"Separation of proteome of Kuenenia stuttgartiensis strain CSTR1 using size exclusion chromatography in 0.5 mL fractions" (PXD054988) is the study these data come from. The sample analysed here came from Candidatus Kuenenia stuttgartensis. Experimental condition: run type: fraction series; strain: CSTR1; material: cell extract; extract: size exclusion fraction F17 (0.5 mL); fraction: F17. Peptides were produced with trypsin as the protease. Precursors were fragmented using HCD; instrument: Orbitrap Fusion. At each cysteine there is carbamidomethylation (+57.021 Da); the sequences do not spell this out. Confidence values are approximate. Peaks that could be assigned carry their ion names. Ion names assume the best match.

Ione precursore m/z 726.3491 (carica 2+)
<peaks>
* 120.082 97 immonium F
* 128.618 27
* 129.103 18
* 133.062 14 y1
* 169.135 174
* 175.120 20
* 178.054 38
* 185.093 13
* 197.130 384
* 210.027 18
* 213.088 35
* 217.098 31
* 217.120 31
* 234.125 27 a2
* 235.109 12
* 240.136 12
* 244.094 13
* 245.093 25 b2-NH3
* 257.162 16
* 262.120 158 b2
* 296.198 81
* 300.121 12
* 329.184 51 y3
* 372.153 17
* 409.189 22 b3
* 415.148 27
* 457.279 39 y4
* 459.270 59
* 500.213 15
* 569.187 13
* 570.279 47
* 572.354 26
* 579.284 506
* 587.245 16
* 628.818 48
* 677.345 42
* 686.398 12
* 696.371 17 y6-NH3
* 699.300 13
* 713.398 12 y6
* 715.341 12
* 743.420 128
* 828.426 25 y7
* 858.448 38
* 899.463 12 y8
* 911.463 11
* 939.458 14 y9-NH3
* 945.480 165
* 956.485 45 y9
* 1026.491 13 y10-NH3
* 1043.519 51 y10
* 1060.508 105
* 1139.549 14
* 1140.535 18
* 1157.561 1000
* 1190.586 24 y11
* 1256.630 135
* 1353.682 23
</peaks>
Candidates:
1. FNFSGADQQKPVN [very high]
Theoretical neutral mass: 1450.6841 Da | Explained intensity: 16% | Protein: Energy-dependent translational throttle protein EttA (oleB, Q1Q5R4) | Location: 436-448 | Precursor neutral mass: 1450.684 Da | Termini: one end was not made by the enzyme | Order not fixed by the main ion series: F1-N2, P11-V12